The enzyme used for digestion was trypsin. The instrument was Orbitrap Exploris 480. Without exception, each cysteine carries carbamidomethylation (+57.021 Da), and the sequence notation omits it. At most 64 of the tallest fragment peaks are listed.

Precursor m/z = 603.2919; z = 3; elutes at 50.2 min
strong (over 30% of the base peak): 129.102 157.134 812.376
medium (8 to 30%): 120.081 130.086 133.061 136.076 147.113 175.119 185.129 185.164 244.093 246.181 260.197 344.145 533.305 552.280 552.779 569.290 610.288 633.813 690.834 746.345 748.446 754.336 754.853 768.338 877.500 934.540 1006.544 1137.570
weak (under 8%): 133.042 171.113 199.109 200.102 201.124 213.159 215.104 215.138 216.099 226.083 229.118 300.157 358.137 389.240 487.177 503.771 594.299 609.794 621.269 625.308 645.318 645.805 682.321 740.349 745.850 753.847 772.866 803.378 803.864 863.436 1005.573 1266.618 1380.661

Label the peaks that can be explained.
a2	157.134
y13++	812.376
y1-H2O	129.102
y1	147.113
b2	185.129
imm. F	120.081
internal DQ	244.093
y11++	690.834
y12-NH3++	746.345
y8	1006.544
y1-NH3	130.086
y12++	754.853
y9	1137.570
y9++	569.290
y10++	633.813
y7	877.500
y6	748.446
y2	246.181
y13-NH3++	803.864
internal LD	229.118
internal AQ	200.102
y12-H2O++	745.850
internal DQNE	487.177
y10	1266.618
internal DQ-CO	216.099
y13-H2O++	803.378
y11	1380.661
internal DQN	358.137
internal LD-CO	201.124
b3	300.157
y8++	503.771
y10-NH3++	625.308
y11-NH3++	682.321

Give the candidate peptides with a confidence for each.
- ALDQNEMEEFRAQVK	99%

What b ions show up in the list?
b2 and b3.

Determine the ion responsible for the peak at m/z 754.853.
For m/z 754.853, the assignment is y12++: the last 12 residues (QNEMEEFRAQVK), charge 2+.

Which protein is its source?
Apolipoprotein M (A0A8C4EH70), residues 151 to 165.